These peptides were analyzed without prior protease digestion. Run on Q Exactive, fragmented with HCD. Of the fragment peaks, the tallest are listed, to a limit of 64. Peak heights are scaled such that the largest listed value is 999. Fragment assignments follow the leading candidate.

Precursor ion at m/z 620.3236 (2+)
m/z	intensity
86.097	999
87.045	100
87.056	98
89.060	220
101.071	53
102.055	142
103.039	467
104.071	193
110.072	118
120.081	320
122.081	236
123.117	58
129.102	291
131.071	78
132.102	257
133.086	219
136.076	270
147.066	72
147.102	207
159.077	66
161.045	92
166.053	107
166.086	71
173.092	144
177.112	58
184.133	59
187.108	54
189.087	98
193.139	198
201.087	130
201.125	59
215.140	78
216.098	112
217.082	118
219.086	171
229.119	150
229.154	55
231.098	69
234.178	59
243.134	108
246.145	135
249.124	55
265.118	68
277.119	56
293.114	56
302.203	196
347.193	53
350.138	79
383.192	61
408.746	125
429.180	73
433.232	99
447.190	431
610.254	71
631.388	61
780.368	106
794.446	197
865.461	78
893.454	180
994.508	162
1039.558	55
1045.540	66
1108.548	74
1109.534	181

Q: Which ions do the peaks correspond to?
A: L/I immonium at 86.097, Y immonium at 136.076, y1 at 132.102, b7 at 893.454, b8 at 994.508, y2-NH3 at 229.119, a2 at 173.092, E immonium at 102.055, y2 at 246.145, b2 at 201.087, b6 at 780.368, N immonium at 87.056, a7 at 865.461, b9 at 1108.548, y8 at 1039.558, y3 at 347.193

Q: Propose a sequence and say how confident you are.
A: AEM(ox)LRYITNL - confident, 99%